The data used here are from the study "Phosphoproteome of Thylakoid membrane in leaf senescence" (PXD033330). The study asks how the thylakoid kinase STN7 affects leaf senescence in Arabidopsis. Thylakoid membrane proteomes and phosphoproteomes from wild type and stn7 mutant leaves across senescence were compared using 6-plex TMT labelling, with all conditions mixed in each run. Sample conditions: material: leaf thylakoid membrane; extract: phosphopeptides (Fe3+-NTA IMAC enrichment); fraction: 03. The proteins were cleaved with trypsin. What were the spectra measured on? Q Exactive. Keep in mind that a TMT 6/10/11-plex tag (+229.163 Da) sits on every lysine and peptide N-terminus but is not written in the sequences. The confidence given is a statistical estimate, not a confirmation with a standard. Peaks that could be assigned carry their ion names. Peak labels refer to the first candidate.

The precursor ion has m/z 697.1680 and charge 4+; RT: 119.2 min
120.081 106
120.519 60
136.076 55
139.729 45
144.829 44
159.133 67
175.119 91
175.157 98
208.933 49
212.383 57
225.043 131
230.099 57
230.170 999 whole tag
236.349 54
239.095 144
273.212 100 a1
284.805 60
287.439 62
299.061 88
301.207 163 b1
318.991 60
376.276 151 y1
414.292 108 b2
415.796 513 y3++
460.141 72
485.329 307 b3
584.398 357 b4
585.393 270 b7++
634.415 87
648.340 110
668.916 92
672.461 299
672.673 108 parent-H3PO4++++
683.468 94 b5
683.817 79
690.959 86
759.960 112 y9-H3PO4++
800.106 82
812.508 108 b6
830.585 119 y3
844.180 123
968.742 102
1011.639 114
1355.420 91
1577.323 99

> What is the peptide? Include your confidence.
ALAVVEKPIEEHT[Phospho]PKK (confident)

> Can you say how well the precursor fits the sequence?
Calculation gives m/z 697.1654, hence an error of +3.7 ppm.

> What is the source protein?
Remorin (DBP, O80837), residues 46 to 61.

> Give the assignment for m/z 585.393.
m/z 585.393 is due to b7++, that is, the first 7 residues (ALAVVEK), charge 2+.

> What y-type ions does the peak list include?
y1 and y3.